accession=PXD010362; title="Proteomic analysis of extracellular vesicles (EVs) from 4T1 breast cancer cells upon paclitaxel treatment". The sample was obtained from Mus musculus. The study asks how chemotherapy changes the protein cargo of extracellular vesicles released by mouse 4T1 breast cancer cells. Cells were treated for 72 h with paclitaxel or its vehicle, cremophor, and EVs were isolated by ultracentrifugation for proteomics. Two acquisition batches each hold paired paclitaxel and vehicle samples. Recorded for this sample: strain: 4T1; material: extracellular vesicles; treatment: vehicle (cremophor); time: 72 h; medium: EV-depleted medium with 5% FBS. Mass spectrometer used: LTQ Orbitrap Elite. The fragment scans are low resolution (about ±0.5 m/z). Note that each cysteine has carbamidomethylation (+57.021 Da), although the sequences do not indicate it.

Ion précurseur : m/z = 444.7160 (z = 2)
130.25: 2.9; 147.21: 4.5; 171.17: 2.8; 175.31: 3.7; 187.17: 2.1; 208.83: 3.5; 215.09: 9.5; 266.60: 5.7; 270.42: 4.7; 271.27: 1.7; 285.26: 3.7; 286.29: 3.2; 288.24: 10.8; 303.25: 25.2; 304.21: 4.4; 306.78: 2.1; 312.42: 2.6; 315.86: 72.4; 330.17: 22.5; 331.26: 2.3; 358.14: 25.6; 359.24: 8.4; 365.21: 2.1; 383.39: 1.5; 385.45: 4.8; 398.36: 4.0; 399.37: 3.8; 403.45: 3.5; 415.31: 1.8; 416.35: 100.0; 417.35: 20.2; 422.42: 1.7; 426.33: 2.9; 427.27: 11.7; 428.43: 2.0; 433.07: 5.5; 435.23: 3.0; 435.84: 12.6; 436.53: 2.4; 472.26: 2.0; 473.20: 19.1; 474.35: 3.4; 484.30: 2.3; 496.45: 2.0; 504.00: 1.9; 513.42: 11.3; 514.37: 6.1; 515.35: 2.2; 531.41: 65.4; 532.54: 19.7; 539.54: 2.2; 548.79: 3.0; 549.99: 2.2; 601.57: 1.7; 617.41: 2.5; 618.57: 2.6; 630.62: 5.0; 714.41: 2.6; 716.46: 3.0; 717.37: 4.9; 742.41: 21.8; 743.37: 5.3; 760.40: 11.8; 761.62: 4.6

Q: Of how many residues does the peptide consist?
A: Residue count: 7.

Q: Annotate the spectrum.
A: y1 +K 147.21 | y2 +R 303.25 | y3 +I 416.35 | y4 +D 531.41 | y5^2 +V 315.86 | b3 +(-nh3)-CDV 358.14 | b4 +D 473.20 | b6 +IR 742.41 | y2-18 285.26 | y3-18 398.36 | y4-18 513.42 | a3 330.17 | a6 714.41 | precursor-18^2 435.84 | b3 isotope 359.24 | y3 isotope 417.35 | b4 isotope 474.35 | y4 isotope 532.54 | b6 isotope 743.37

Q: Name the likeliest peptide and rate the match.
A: {"(-nh3)-CDVDIRK": "high"}

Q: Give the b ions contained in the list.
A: b3, b4 and b6.